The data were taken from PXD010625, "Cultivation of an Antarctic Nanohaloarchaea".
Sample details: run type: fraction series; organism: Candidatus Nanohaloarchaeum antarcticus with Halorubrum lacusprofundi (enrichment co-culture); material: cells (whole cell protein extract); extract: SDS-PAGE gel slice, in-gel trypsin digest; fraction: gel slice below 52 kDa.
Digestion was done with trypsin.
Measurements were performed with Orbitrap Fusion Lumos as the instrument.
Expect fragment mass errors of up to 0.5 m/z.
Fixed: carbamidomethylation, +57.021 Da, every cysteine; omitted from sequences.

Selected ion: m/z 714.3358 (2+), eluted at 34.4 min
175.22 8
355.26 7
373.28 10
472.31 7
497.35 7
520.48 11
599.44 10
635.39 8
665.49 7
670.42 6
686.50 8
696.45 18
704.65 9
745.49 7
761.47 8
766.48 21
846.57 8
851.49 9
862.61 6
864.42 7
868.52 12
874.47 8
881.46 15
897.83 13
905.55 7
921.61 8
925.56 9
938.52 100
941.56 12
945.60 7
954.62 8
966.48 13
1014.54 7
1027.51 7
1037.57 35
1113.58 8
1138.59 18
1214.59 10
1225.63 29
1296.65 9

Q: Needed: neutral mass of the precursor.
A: M = (m/z − 1.00728) × 2 = 1426.657 Da.

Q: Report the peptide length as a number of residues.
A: Number of residues: 13.

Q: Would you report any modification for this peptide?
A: No, none to report.

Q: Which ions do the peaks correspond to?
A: 175.22 is y1+ +R, 520.48 is y4+ +VFV, 635.39 is y5+ +D, 766.48 is y6+ +M, 881.46 is y7+ +D, 938.52 is y8+ +G, 1037.57 is y9+ +V, 1138.59 is y10+ +T, 1225.63 is y11+ +S, 1296.65 is y12+ +A, 864.42 is y7-NH3+, 921.61 is y8-NH3+, 373.28 is b4-H2O+, 472.31 is b5-H2O+

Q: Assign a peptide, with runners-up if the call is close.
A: MASTVGDMDVFVR (0.99)

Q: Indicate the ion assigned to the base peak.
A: m/z 938.52 is y8+: the last 8 residues (GDMDVFVR), charge 1+.

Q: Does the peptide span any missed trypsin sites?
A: The peptide contains none.

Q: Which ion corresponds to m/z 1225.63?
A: Peak at m/z 1225.63, assigned y11+: the last 11 residues (STVGDMDVFVR), charge 1+.